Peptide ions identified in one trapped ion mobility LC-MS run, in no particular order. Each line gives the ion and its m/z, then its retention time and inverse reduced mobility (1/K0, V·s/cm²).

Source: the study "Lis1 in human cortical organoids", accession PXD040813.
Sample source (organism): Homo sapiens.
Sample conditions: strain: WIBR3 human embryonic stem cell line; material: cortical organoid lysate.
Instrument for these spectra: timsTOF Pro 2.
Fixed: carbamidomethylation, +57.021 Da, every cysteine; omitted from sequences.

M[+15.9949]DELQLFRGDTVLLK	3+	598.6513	63.9	0.794
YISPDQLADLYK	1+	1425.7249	60.3	1.545
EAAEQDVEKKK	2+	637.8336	1.0	0.871
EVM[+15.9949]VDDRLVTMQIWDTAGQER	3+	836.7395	65.3	0.992
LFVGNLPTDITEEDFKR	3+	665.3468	62.2	0.869
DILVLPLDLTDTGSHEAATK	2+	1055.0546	72.7	1.181
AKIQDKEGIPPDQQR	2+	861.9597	11.1	1.035
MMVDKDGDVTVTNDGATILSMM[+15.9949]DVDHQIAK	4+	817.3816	62.5	1.002
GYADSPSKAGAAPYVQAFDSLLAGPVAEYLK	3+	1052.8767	101.9	1.020
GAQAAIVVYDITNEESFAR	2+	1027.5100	67.3	1.203
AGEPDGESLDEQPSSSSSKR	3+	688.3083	14.3	0.857
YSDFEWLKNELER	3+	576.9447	65.3	0.823
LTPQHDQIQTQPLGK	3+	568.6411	23.3	0.784
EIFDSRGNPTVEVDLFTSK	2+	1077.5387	63.3	1.174
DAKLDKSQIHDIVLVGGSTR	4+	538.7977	41.8	0.829
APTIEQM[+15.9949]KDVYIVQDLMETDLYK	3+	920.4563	74.4	0.975
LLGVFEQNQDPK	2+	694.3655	45.3	0.957
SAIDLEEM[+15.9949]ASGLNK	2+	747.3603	43.3	0.965
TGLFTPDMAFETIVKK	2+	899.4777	68.7	1.112
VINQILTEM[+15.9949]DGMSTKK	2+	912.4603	35.0	1.089
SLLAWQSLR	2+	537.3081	55.3	0.852
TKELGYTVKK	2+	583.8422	7.4	0.884
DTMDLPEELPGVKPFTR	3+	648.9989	64.1	0.902
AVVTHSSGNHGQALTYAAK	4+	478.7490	13.0	0.820
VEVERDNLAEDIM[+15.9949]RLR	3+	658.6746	47.2	0.870
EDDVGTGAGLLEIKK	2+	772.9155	41.8	1.000
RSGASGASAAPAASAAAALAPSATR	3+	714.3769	35.7	1.016
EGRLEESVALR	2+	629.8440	24.8	0.910
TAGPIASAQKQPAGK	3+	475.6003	8.8	0.778
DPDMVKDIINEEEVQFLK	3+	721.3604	81.6	0.901
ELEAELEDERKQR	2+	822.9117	18.4	1.031
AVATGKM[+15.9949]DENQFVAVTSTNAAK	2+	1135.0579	31.4	1.214
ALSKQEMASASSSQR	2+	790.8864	8.8	0.996
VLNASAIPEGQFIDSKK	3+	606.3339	46.5	0.878
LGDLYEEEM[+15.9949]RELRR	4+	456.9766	38.6	0.729
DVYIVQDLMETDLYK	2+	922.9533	83.5	1.082
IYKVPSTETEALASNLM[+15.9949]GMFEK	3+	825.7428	70.8	0.911
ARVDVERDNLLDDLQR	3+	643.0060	46.6	0.836
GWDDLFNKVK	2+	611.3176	54.8	0.927
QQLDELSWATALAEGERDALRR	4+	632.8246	71.0	0.847
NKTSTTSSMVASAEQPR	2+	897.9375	16.2	1.037
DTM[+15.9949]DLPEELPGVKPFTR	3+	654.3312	57.6	0.910
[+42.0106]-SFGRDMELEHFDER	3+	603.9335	50.9	0.842
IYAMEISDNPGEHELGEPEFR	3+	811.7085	56.2	0.944
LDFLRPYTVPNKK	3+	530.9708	41.4	0.811
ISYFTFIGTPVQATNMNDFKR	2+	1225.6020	69.9	1.259
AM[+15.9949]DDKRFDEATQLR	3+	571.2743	21.6	0.822
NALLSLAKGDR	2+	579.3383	31.1	0.910
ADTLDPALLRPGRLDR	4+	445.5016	45.4	0.778
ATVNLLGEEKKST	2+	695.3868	22.8	0.973
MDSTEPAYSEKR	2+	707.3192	9.7	0.945
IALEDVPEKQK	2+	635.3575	22.5	0.917
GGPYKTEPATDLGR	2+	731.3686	18.4	0.959
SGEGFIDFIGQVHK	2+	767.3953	58.2	1.019
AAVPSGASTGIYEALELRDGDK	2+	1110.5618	55.6	1.290
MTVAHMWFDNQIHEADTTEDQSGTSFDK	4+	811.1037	57.2	0.972
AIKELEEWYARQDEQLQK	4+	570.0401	53.5	0.747
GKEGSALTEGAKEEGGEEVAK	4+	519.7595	16.1	0.816